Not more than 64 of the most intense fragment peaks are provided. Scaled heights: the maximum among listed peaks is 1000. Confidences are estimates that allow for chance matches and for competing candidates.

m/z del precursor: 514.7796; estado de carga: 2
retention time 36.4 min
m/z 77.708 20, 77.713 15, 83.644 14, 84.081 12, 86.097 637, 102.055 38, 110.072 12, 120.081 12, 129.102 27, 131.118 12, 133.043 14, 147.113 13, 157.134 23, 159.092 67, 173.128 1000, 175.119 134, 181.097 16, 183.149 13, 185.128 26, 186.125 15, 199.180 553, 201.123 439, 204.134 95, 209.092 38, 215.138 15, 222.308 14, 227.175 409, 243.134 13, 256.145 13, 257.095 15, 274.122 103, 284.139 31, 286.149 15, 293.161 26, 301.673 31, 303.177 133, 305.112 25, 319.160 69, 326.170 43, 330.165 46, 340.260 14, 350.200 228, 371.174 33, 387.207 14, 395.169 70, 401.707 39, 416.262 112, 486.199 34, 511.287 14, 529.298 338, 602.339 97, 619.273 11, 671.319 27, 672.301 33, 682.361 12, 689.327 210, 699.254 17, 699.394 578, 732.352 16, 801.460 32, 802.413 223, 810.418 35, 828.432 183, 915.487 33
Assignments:
86.097 imm L/I
102.055 imm E
159.092 imm W
173.128 a2
175.119 y1
201.123 b2
215.138 int IE-CO
243.134 int IE
256.145 int PW-CO
284.139 int PW
286.149 y2-NH3
293.161 y4-NH3 2+
301.673 y4 2+
303.177 y2
330.165 b3
350.200 y5 2+
416.262 y3
602.339 y4
682.361 y5-NH3
699.394 y5
810.418 y6-H2O
828.432 y6
Best match: SIEPWLQR 0.99
Elemental formula: C47H73N13O13
Calculated mass: 1027.5451 Da
Intensity explained: 58%
Bond coverage: 6 of 7
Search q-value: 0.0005
Organism: Psylliodes chrysocephalus
Order not shown by the fragments: S1-I2
Apparently also in the isolation window: ILIC(cam)PIDGK, 2+, precursor 514.79. Ions: y1 147.113, y2 204.134, b2 227.175, y3 319.160, b3 340.260, y5 529.298, y6 689.327, y7 802.413

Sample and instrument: This one is from Psylliodes chrysocephalus. Experimental condition: material: whole body, adult females (pool of 4). enzyme=trypsin. Mass spectrometer: Q Exactive. Fragmentation method: HCD.